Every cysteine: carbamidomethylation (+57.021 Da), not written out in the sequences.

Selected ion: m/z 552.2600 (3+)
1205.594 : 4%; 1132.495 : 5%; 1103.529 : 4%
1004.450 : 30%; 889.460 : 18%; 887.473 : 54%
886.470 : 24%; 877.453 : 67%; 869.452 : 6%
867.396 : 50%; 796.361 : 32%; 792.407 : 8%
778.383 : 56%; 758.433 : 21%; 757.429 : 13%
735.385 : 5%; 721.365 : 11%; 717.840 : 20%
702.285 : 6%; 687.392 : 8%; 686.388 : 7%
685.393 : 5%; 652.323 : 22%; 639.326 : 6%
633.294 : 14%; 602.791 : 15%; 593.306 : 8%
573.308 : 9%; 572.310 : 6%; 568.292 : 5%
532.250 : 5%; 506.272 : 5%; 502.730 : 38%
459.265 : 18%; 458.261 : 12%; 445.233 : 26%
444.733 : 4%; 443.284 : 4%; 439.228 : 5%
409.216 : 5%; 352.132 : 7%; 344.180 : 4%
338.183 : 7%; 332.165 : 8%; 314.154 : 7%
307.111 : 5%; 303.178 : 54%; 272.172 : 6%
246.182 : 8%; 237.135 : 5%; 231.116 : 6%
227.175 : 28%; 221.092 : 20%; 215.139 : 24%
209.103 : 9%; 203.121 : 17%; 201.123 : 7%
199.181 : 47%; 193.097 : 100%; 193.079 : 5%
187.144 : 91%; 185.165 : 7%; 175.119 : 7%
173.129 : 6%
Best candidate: GYMVTVHAYTNDQR [firm]
Modifications: none | Molecular formula: C71H107N21O23S | Error: +0.7 ppm | Matched intensity: 39% | Cleavages seen: 11 of 13 | Protein match: Glyceraldehyde-3-phosphate dehydrogenase (gap, O67161) | Position in protein: 173-186 | Neutral mass: 1653.758 Da | Residues the ladder does not order: G1-Y2, N11-D12
Assignments:
m/z 175.119: y1
m/z 303.178: y2
m/z 532.250: y4
m/z 633.294: y5
m/z 796.361: y6
m/z 867.396: y7
m/z 1004.450: y8
m/z 502.730: y8++
m/z 1103.529: y9
m/z 602.791: y10++
m/z 652.323: y11++
m/z 717.840: y12++
m/z 221.092: b2
m/z 352.132: b3
m/z 193.097: a2
m/z 314.154: internal MVT-H2O
m/z 332.165: internal MVT
m/z 338.183: internal TVH
m/z 409.216: internal TVHA
Probable second peptide in the scan: LIVGGASAYPR/2 at m/z 552.31, with b2 227.175, y2 272.172, y4 506.272, y5 593.306, y7 721.365, y8 778.383, y9 877.453

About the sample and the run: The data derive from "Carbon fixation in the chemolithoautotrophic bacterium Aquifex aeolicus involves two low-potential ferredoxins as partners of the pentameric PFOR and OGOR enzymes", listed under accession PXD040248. The sample comes from Aquifex aeolicus. Cells lysed, total soluble and membrane proteins solubilised in 5% SDS, trypsin digested on S-Trap micro columns; nano-LC C18 (EASY-spray) on Q Exactive Plus, top-10 data-dependent acquisition, Proteome Discoverer/Sequest search. The enzyme used for digestion was trypsin. MS2 fragmentation method: HCD.